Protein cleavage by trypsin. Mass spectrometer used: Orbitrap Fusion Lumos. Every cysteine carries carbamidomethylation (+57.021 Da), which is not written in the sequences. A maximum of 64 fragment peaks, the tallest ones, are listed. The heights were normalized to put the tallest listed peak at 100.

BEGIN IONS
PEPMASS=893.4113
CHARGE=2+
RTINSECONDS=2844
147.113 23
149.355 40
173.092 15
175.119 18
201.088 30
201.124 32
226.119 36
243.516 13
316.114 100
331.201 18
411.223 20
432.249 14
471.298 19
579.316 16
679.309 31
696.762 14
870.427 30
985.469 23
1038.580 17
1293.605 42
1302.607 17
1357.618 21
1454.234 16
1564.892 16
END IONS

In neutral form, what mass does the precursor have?
1784.808 Da, found by subtracting 1.00728 from the m/z and multiplying the difference by 2.

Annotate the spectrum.
y1 at 147.113; y4 at 432.249; y5 at 579.316; y8 at 870.427; y9 at 985.469; y12 at 1357.618; y12²⁺ at 679.309; b2 at 201.088; b3 at 316.114; a2 at 173.092; internal-PQ at 226.119

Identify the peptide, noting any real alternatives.
AEDIPQM[Oxidation]DSGFFEGVK
Match confidence: almost certain, 98%